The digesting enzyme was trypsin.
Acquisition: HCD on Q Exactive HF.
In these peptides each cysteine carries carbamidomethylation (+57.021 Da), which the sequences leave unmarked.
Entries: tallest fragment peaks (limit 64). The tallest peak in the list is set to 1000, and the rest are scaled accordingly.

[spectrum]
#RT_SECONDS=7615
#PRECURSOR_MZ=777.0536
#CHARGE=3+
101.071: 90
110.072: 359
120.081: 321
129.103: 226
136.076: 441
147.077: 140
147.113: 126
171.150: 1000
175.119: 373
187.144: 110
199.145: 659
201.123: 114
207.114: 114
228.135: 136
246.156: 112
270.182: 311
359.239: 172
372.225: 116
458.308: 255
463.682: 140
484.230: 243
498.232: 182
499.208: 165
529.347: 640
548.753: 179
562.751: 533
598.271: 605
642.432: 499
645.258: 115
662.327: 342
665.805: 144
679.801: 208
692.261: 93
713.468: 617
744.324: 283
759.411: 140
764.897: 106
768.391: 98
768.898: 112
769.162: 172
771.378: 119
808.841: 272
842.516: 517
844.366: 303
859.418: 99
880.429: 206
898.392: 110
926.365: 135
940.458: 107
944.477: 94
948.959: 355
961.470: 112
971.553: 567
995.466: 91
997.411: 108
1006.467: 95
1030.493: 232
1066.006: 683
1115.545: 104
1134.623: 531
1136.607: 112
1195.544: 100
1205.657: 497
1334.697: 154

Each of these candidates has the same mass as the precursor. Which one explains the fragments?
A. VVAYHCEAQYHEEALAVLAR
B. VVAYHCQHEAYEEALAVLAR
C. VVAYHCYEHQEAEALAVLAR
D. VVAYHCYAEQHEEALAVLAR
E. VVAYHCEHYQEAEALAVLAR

The answer is VVAYHCQHEAYEEALAVLAR, option B. How many b and y ions does each candidate match? 20 for A, 28 for B, 18 for C, 20 for D and 18 for E.

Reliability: very strong
Peak labels:
a(2): 171.15
y(18)^2: 1066.01
b(2): 199.15
y(5): 529.35
y(7): 713.47
b(10)^2: 598.27
y(9): 971.55
b(9)^2: 562.75
y(10): 1134.62
y(8): 842.52
y(6): 642.43
y(11): 1205.66
immonium Y: 136.08
y(1): 175.12
immonium H: 110.07
y(16)^2: 948.96
b(3): 270.18
b(14)^2: 844.37
b(12)^2: 744.32
b(13)^2: 808.84
y(4): 458.31
y(17)^2: 1030.49
b(11)^2: 679.80
y(15)^2: 880.43
b(8)^2: 498.23
y(3): 359.24
y(12): 1334.70
precursor-17^3: 771.38
y(2): 246.16
y(19)^2: 1115.55
b(10): 1195.54
b(8): 995.47
immonium Q: 101.07